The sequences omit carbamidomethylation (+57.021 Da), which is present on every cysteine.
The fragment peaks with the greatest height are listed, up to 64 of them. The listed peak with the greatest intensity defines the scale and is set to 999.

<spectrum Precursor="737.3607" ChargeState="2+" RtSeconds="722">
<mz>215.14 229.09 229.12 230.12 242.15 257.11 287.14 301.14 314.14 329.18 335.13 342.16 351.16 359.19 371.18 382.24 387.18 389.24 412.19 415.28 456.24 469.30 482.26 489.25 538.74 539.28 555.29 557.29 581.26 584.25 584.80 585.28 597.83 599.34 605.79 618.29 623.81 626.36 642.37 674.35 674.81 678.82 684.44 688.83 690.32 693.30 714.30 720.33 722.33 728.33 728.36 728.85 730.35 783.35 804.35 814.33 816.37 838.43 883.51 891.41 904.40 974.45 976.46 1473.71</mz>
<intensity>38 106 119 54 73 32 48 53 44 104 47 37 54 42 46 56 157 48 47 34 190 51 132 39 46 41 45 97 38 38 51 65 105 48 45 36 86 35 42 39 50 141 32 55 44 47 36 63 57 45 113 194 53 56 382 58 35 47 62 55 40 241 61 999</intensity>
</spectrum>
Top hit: VEGTLGLDAENNNK
Match confidence: almost certain, 99%
Calculated mass: 1472.7107 Da | Taxon: Saccharomyces cerevisiae
Peaks accounted for:
ion	m/z
y4	489.25
y5	618.29
y7	804.35
y9	974.45
b2	229.12
b4	387.18
b6	557.29
y13-H2O 2+	678.82
b5-H2O	482.26
b6-H2O	539.28
b9-H2O	838.43
a4	359.19
parent-H2O 2+	728.36
parent-NH3 2+	728.85
parent	1473.71
int(GTLG)	329.18

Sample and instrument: The sample was prepared from Saccharomyces cerevisiae. Sample details: strain: BY4741; material: isolated vacuoles; genotype: vps35 deletion; time: stationary phase. Proteins were subjected to digestion with trypsin. Acquisition was done on timsTOF Pro.